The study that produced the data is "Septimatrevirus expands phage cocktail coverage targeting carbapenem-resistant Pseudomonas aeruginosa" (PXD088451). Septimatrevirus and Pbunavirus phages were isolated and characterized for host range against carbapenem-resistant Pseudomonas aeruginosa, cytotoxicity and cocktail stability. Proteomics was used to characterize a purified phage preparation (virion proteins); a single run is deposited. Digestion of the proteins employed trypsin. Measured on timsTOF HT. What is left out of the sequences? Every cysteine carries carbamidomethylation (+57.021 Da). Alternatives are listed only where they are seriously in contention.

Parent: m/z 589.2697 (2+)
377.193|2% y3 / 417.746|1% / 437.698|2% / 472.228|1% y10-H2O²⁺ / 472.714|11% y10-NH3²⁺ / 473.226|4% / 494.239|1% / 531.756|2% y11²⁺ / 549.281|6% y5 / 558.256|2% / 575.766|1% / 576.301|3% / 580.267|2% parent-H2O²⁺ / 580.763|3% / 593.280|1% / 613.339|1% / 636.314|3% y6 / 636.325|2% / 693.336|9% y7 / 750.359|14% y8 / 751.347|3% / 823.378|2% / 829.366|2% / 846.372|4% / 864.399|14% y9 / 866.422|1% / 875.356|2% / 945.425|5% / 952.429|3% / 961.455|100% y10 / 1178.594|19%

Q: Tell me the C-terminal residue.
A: Arginine, written R.

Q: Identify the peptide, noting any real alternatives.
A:
- DTPNGGSATAMR [confident]

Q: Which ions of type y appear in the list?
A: y3, y5, y6, y7, y8, y9, y10 and y11.

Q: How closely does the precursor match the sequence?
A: Against the calculated m/z of 589.2669, the error is +4.7 ppm.

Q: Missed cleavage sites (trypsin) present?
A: Missed cleavages: none.